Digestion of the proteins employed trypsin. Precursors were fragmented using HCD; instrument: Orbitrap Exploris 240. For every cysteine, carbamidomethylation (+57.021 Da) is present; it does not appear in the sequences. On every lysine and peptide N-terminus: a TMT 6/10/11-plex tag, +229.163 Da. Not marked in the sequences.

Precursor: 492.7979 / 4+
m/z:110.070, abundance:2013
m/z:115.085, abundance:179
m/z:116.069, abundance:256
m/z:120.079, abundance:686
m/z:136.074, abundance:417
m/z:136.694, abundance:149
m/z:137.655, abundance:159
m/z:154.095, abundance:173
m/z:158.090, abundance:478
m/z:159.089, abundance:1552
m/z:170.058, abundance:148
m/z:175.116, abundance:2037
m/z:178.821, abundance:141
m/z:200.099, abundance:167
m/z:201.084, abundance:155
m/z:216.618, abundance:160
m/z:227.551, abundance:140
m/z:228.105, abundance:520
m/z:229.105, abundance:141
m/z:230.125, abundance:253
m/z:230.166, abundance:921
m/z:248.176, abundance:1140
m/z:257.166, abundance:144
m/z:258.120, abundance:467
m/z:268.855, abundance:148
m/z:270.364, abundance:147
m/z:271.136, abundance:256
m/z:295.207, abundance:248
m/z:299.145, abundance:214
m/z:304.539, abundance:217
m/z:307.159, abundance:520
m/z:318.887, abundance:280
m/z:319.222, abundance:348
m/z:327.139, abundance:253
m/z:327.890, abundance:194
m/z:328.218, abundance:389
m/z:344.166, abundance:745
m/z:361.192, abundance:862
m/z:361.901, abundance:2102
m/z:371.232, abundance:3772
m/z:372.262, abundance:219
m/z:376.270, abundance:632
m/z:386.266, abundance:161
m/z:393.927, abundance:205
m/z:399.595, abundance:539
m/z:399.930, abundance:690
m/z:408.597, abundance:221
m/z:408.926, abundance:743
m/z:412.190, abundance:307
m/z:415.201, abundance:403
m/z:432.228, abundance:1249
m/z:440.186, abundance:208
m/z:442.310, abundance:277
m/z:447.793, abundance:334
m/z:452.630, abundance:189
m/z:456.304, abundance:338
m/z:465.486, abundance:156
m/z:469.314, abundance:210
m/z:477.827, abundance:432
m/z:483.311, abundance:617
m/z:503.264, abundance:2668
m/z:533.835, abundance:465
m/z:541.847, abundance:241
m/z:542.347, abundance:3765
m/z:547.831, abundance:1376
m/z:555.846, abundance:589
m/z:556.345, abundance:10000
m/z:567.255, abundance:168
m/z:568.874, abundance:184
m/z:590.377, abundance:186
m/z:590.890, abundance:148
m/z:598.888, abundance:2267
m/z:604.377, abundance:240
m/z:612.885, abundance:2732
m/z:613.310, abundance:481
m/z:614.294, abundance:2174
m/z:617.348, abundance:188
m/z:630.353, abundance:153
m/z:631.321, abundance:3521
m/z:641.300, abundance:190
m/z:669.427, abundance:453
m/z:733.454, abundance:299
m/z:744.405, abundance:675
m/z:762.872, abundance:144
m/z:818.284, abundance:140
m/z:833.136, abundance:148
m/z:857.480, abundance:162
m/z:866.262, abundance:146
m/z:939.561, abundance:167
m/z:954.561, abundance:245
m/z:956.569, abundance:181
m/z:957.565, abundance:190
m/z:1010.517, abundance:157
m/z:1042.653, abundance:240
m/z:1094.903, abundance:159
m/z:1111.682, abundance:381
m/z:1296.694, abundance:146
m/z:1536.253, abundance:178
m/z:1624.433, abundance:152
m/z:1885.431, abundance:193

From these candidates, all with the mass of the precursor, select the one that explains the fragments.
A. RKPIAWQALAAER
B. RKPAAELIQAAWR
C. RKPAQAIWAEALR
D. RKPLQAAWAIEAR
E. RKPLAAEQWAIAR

RKPAAELIQAAWR, choice B. b and y ions matched: 4 for A, 19 for B, 6 for C, 4 for D and 6 for E.

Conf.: 99%
Fragment ions: {"y1-NH3": 158.090, "Imm-W": 159.089, "y1": 175.116, "int. QA": 200.099, "int. AE": 201.084, "y3++": 216.618, "int. AW-CO": 230.125, "cleaved tag": 230.166, "int. AW": 258.120, "int. QAA": 271.136, "b4+++": 304.539, "b5+++": 328.218, "y2-NH3": 344.166, "y2": 361.192, "b6+++": 371.232, "b2++": 372.262, "b1": 386.266, "b7+++": 408.926, "y3-NH3": 415.201, "y3": 432.228, "b4-NH3++": 447.793, "b4++": 456.304, "b5-NH3++": 483.311, "y4": 503.264, "b6-NH3++": 547.831, "b6++": 556.345, "b7-NH3++": 604.377, "b7++": 612.885, "y5-NH3": 614.294, "y5": 631.321, "b8++": 669.427, "b9++": 733.454, "y6": 744.405, "y7": 857.480, "b6": 1111.682}